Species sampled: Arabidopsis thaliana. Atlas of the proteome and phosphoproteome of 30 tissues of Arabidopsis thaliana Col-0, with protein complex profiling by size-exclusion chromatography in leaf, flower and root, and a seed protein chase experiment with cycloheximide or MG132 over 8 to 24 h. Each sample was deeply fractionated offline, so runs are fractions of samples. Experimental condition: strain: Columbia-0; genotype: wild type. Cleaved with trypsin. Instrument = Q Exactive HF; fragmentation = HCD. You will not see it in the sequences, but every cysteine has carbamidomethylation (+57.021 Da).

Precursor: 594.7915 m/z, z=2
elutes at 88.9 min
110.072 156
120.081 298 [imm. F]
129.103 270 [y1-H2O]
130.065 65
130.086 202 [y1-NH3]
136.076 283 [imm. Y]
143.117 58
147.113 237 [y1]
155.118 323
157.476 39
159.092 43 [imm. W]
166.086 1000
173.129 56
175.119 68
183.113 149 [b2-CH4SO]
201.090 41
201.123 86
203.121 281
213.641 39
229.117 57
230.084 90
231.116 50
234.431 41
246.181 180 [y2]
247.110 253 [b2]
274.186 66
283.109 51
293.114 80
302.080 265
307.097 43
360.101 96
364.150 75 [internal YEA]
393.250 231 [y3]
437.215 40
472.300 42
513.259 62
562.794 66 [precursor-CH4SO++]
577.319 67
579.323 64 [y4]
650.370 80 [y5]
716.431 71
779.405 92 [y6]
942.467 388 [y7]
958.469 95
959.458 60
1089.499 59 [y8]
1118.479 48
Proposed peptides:
1. VM[+15.9949]YEAWFVK (99%)
Mass error: -0.1 ppm
Matched intensity: 46%
Bonds covered: 8 of 8
Neutral mass: 1187.568 Da
Order not fixed by the main ion series: none